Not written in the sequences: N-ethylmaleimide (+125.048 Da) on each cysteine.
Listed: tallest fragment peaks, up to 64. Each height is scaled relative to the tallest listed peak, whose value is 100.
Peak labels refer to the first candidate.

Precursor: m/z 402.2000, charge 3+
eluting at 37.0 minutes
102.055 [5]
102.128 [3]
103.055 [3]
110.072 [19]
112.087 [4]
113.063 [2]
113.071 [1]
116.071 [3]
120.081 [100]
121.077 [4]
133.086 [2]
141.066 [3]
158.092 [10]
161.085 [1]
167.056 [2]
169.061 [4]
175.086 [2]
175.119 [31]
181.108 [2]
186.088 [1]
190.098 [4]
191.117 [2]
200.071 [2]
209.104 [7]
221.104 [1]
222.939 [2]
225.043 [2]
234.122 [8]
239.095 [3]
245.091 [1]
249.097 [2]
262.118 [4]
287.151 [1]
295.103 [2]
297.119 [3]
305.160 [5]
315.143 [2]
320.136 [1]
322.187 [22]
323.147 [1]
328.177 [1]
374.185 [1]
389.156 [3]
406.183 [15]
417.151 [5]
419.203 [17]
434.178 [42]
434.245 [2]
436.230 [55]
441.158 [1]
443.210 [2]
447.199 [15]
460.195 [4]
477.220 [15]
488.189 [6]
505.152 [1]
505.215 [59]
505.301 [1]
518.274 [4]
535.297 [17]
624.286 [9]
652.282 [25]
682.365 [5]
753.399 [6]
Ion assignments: 175.12 [y1 +R] | 322.19 [y2 +F] | 436.23 [y3 +N] | 535.30 [y4 +V] | 682.37 [y5 +F] | 753.40 [y6 +A] | 262.12 [b5 2+] | 158.09 [y1-NH3] | 305.16 [y2-NH3] | 419.20 [y3-NH3] | 518.27 [y4-NH3] | 169.06 [b2-H2O] | 297.12 [b3-H2O] | 434.18 [b4-H2O] | 505.22 [b5-H2O] | 652.28 [b6-H2O] | 102.06 [a1] | 181.11 [internal HA-CO] | 186.09 [internal GQ] | 209.10 [internal HA] | 323.15 [internal GQH] | 110.07 [immonium H] | 112.09 [immonium R-NH3] | 120.08 [immonium F]
Plausible peptides:
- EGQHAFVNFR, probability 0.99
Modifications: none
Molecular formula: C54H77N17O15
Matched intensity: 76%
Organism: Escherichia coli
Observed mass: 1203.578 Da

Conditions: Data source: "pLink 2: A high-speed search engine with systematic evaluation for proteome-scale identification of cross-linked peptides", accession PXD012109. Sample source (organism): Escherichia coli. Recorded for this sample: material: periplasmic proteins; medium: M9 medium; mixed: unlabeled and 15N-labeled cells; fraction: 7. Proteolysis was carried out with trypsin. Instrument and fragmentation method: Q Exactive, HCD.